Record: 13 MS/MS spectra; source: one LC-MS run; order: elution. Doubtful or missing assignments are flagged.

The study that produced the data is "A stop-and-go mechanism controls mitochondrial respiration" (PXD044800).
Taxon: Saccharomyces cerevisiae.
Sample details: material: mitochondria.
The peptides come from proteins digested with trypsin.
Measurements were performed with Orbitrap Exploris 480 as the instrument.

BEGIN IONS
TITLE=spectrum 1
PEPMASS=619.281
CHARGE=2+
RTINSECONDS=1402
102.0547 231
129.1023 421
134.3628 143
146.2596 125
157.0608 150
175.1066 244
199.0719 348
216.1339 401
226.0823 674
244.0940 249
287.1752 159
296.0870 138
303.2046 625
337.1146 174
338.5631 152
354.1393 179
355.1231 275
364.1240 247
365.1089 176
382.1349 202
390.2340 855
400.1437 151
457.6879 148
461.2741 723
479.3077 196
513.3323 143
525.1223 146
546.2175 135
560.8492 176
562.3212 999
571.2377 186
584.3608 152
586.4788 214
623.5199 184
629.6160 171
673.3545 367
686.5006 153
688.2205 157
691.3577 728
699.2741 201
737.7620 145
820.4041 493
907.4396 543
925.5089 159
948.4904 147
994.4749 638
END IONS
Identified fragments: 303.2046 y2, 390.2340 y3, 461.2741 y4, 562.3212 y5, 691.3577 y6, 820.4041 y7, 907.4396 y8, 994.4749 y9, 244.0940 b2, 129.1023 y1-H2O, 673.3545 y6-H2O, 226.0823 b2-H2O, 400.1437 b4-H2O, 102.0547 a1
Best match: ENSSEETASK[+27.9949]K - 0.60; alternatively ENSSEETASKK[+27.9949] - 0.25

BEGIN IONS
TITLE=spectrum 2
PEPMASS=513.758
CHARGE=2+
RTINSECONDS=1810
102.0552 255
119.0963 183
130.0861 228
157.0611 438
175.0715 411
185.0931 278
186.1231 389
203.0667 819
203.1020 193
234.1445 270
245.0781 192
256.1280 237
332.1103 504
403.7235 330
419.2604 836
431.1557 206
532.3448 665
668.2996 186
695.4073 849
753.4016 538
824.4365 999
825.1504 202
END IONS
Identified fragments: 234.1445 y2, 419.2604 y3, 532.3448 y4, 695.4073 y5, 203.0667 b2, 332.1103 b3, 130.0861 y1-NH3, 403.7235 y6-H2O++, 175.0715 a2, 245.0781 internal DE, 102.0552 Imm-E
Best match: SDEYLK[+57.0215]SK - 0.90
Cleavages seen: 5 of 7 | Order not shown by the fragments: S1-D2, S7-K8

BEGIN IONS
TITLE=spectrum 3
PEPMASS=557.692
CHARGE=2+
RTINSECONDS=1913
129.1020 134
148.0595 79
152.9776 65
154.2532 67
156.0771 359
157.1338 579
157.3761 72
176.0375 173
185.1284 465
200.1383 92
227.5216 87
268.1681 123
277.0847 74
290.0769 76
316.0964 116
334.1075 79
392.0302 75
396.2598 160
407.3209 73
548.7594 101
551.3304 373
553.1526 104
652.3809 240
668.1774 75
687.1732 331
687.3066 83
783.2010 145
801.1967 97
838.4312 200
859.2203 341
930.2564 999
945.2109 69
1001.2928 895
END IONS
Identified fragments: 148.0595 y1, 687.1732 y6, 859.2203 y8, 930.2564 y9, 1001.2928 y10, 185.1284 b2, 157.1338 a2
Best match: IAAGDGDDDDE, carrying a sodium ion in place of a proton (+21.982 Da) at an undetermined site - 0.90

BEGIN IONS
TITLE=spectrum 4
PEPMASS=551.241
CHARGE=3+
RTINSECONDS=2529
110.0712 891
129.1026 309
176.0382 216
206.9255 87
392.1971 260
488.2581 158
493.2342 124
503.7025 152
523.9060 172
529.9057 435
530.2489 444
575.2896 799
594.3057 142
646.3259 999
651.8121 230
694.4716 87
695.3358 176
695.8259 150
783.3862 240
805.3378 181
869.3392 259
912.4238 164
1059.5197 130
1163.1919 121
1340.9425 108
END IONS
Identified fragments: 488.2581 y4, 575.2896 y5, 646.3259 y6, 783.3862 y7, 392.1971 y7++, 912.4238 y8, 530.2489 y9++, 594.3057 y10++, 651.8121 y11++, 695.3358 y12++, 176.0382 b1, 869.3392 b7, 503.7025 b8++, 805.3378 b7-CH4SO, 110.0712 Imm-H
Best match: [+27.9949]-M[+15.9949]SSDKFEHASQNAR - 0.85
Cleavages seen: 10 of 13 | Order not shown by the fragments: Q11-R14

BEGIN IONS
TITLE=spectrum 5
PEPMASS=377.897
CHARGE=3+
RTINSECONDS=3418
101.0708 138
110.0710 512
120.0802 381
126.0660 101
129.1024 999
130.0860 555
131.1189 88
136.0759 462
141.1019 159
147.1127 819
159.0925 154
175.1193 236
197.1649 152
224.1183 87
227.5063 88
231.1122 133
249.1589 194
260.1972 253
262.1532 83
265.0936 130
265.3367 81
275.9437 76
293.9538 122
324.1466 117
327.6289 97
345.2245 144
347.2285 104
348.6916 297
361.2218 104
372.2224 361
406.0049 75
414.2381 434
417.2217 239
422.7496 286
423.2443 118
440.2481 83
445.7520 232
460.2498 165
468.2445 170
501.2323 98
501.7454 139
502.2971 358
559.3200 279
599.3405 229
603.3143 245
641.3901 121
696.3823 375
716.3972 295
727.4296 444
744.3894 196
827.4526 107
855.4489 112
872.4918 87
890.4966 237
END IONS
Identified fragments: 147.1127 y1, 260.1972 y2, 599.3405 y5, 727.4296 y6, 890.4966 y7, 445.7520 y7++, 502.2971 y8++, 872.4918 b7, 129.1024 y1-H2O, 130.0860 y1-NH3, 372.2224 precursor-NH3+++, 468.2445 internal KD[-18.0106]EI, 136.0759 Imm-Y
Best match: KLYKD[-18.0106]EIIK - 0.60; alternatively KLYKDE[-18.0106]IIK - 0.30

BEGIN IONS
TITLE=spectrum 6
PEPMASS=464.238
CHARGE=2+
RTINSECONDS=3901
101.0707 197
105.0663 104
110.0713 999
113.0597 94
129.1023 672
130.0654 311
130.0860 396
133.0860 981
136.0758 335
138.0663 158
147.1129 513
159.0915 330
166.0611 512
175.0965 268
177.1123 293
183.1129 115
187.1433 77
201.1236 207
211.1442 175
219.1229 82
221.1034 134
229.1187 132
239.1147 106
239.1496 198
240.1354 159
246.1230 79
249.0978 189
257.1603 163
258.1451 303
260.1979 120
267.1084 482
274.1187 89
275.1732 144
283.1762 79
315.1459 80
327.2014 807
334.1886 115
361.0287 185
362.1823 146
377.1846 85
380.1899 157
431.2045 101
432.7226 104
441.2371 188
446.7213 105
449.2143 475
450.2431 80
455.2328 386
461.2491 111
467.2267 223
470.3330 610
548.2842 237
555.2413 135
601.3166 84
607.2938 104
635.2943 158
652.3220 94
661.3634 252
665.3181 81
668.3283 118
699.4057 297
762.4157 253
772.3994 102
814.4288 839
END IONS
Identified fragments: 147.1129 y1, 275.1732 y2, 461.2491 y3, 548.2842 y4, 661.3634 y5, 762.4157 y6, 166.0611 b1, 267.1084 b2, 380.1899 b3, 467.2267 b4, 129.1023 y1-H2O, 130.0860 y1-NH3, 257.1603 y2-H2O, 258.1451 y2-NH3, 249.0978 b2-H2O, 362.1823 b3-H2O, 449.2143 b4-H2O, 635.2943 b5-H2O, 138.0663 a1, 239.1147 a2, 455.2328 precursor-H2O++, 183.1129 internal LS-H2O, 201.1236 internal LS, 246.1230 internal SW-CO, 274.1187 internal SW, 315.1459 internal WQ, 101.0707 Imm-Q, 110.0713 Imm-H, 159.0915 Imm-W
Best match: [+27.9949]-HTLSWQK - 0.90
Cleavages seen: 6 of 6 | Order not shown by the fragments: none

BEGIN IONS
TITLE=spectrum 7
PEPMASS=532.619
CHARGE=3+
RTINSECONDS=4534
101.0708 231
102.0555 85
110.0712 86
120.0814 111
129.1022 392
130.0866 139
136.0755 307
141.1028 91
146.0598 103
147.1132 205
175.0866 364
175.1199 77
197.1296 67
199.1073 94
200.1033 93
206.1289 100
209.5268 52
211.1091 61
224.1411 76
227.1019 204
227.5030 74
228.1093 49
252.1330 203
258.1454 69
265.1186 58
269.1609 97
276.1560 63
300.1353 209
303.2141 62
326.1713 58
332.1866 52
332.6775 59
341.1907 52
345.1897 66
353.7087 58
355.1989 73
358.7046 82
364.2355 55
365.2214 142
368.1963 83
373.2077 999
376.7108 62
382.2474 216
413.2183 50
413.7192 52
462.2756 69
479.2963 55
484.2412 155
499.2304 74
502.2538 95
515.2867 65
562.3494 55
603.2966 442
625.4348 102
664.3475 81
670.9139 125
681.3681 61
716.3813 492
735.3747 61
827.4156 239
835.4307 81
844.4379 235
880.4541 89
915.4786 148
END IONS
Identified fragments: 147.1132 y1, 276.1560 y2, 373.2077 y3, 502.2538 y4, 603.2966 y5, 716.3813 y6, 844.4379 y7, 915.4786 y8, 681.3681 b5, 341.1907 b5++, 376.7108 b6++, 880.4541 b7, 129.1022 y1-H2O, 130.0866 y1-NH3, 258.1454 y2-H2O, 355.1989 y3-H2O, 484.2412 y4-H2O, 827.4156 y7-NH3, 413.7192 y7-H2O++, 664.3475 b5-NH3, 332.1866 b5-H2O++, 332.6775 b5-NH3++, 735.3747 b6-NH3, 368.1963 b6-NH3++, 199.1073 internal EP-CO, 200.1033 internal AQ, 227.1019 internal EP, 101.0708 Imm-Q, 102.0555 Imm-E
Best match: [+27.9949]-QKLPWAQLTEPEK - 0.45; alternatively QK[+27.9949]LPWAQLTEPEK - 0.20

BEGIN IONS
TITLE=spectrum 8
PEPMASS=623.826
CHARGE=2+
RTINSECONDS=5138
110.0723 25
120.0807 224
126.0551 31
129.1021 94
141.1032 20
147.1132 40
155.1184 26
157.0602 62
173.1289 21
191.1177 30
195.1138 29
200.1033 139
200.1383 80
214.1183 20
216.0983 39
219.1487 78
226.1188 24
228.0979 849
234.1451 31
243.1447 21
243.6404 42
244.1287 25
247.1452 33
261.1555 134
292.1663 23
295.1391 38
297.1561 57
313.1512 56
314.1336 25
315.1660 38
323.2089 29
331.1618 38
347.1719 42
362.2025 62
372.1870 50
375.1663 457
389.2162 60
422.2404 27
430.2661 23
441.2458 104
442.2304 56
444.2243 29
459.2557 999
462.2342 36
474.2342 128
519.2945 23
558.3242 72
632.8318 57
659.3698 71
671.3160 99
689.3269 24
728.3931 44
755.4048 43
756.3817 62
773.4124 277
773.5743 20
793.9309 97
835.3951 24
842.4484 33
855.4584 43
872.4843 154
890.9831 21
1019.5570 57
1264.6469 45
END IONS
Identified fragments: 147.1132 y1, 261.1555 y2, 362.2025 y3, 459.2557 y4, 558.3242 y5, 659.3698 y6, 773.4124 y7, 872.4843 y8, 1019.5570 y9, 157.0602 b2, 228.0979 b3, 375.1663 b4, 474.2342 b5, 689.3269 b7, 129.1021 y1-H2O, 243.1447 y2-H2O, 244.1287 y2-NH3, 441.2458 y4-H2O, 442.2304 y4-NH3, 755.4048 y7-H2O, 756.3817 y7-NH3, 855.4584 y8-NH3, 671.3160 b7-H2O, 200.1033 a3, 347.1719 a4, 214.1183 internal VN, 216.0983 internal NT, 219.1487 internal FV-CO, 247.1452 internal FV, 295.1391 internal PTN-H2O, 297.1561 internal VNT-H2O, 313.1512 internal PTN, 315.1660 internal VNT, 389.2162 internal AAFV, 462.2342 internal FVNT, 120.0807 Imm-F
Best match: [+27.9949]-GAAFVNTVPTNK - 0.90
Cleavages seen: 10 of 11 | Order not shown by the fragments: G1-A2

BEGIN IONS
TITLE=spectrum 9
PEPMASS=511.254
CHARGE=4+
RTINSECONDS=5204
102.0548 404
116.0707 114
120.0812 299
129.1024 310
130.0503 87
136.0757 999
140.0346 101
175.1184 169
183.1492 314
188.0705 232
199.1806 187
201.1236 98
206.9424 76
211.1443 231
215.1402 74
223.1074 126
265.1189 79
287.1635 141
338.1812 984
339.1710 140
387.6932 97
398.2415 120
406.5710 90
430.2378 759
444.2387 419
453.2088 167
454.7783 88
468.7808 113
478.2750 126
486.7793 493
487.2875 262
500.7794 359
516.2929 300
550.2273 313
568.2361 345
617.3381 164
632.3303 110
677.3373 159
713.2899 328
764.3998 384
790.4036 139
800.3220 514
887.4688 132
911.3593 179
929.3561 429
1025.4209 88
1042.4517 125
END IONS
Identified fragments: 175.1184 y1, 338.1812 y2, 453.2088 y3, 550.2273 y4, 713.2899 y5, 800.3220 y6, 929.3561 y7, 1042.4517 y8, 677.3373 b6, 339.1710 b6++, 387.6932 b7++, 887.4688 b8, 444.2387 b8++, 500.7794 b9++, 911.3593 y7-H2O, 1025.4209 y8-NH3, 183.1492 internal PI-CO, 211.1443 internal PI, 102.0548 Imm-E, 136.0757 Imm-Y
Best match: KGTM[+15.9949]KDPIIIESYD[-18.0106]DYR - 0.80

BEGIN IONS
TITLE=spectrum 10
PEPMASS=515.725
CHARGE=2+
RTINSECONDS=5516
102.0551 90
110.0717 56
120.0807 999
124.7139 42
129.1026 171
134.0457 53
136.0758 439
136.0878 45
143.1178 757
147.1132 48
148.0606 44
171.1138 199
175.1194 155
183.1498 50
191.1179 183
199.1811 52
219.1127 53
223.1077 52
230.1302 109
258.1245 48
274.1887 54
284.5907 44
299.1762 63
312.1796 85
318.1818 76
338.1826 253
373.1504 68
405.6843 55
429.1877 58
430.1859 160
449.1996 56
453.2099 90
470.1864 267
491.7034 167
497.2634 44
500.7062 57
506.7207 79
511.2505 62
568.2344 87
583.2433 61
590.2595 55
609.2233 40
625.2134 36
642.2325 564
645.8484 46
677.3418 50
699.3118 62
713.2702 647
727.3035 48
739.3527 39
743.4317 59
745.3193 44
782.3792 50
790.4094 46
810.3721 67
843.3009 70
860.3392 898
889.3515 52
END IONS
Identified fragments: 134.0457 y1, 642.2325 y6, 713.2702 y7, 860.3392 y8, 171.1138 b2, 318.1818 b3, 583.2433 b6, 810.3721 b8, 430.1859 y4-H2O, 625.2134 y6-NH3, 843.3009 y8-NH3, 143.1178 a2, 782.3792 a8, 506.7207 precursor-H2O++, 191.1179 internal FA-CO, 219.1127 internal FA, 120.0807 Imm-F
Best match: GIFAGDINSD plus a sodium ion in place of a proton (+21.982 Da), site not determined - 0.90

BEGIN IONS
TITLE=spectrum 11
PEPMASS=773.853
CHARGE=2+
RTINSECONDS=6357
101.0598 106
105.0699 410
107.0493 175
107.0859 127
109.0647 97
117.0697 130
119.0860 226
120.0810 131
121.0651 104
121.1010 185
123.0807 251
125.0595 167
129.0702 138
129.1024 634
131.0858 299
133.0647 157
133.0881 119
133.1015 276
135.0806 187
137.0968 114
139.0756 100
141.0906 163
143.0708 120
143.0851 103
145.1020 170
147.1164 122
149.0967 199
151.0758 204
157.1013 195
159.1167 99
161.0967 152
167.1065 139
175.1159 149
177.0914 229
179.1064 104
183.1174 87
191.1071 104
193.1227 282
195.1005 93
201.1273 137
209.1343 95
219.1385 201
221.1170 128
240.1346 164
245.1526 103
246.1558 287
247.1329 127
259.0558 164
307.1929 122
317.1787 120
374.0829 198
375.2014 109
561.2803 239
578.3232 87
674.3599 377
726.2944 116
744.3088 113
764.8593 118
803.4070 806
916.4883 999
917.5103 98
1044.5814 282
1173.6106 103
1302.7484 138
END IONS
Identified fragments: 175.1159 y1, 246.1558 y2, 375.2014 y3, 561.2803 y4, 674.3599 y5, 803.4070 y6, 916.4883 y7, 1044.5814 y8, 1173.6106 y9, 259.0558 b2, 374.0829 b3, 744.3088 b6, 726.2944 b6-H2O, 764.8593 precursor-H2O++
Best match: [+27.9949]-DDDEKLELWEAR - 0.90
Cleavages seen: 10 of 11 | Order not shown by the fragments: D1-D2

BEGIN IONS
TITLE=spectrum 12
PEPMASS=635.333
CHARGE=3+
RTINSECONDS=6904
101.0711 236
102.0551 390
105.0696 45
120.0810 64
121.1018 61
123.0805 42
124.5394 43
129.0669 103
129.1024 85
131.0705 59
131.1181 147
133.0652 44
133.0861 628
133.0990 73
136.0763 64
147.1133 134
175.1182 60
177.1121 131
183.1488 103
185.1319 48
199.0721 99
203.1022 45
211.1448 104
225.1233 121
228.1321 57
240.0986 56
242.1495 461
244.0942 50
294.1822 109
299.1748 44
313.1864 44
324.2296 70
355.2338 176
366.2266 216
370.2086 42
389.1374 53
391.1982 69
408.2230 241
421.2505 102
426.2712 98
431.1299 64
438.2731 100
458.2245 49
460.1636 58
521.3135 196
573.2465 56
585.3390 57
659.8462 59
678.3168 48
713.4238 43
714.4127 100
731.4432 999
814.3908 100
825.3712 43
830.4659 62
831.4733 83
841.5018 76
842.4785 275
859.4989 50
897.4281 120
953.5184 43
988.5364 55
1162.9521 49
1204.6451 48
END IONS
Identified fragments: 147.1133 y1, 294.1822 y2, 408.2230 y3, 521.3135 y4, 731.4432 y6, 366.2266 y6++, 859.4989 y7, 988.5364 y8, 242.1495 b2, 355.2338 b3, 426.2712 b4, 814.3908 b8, 129.1024 y1-H2O, 391.1982 y3-NH3, 714.4127 y6-NH3, 842.4785 y7-NH3, 225.1233 b2-NH3, 897.4281 b9-H2O, 129.0669 internal AG, 183.1488 internal PL-CO, 211.1448 internal PL, 228.1321 internal LN, 313.1864 internal QLA, 324.2296 internal PLL, 370.2086 internal QLAG, 438.2731 internal PLLN, 585.3390 internal PLLNF, 101.0711 Imm-Q, 102.0551 Imm-E, 120.0810 Imm-F
Best match: IQLAGSEDTEQPLLNFK as its M+1 isotope - 0.99
Cleavages seen: 11 of 16 | Order not shown by the fragments: I1-Q2, G5-D8, P12-L13

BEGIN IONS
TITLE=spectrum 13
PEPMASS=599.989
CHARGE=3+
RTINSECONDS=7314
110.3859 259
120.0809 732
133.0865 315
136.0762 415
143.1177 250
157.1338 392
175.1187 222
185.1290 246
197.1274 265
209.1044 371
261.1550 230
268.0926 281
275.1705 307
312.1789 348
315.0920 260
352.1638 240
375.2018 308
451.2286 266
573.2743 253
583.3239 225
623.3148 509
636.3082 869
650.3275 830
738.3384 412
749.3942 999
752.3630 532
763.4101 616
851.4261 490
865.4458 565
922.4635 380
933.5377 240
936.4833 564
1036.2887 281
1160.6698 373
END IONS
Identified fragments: 275.1705 y2, 623.3148 y5, 752.3630 y6, 865.4458 y7, 936.4833 y8, 209.1044 b2, 451.2286 b4, 636.3082 b6, 749.3942 b7, 375.2018 b7++, 143.1177 y1-H2O, 157.1338 internal IA-CO, 185.1290 internal IA, 120.0809 Imm-F
Best match: AHEIQGIIALENSFNK[+14.0157] - 0.30; alternatively AHEIQGIIALE[+14.0157]NSFNK - 0.15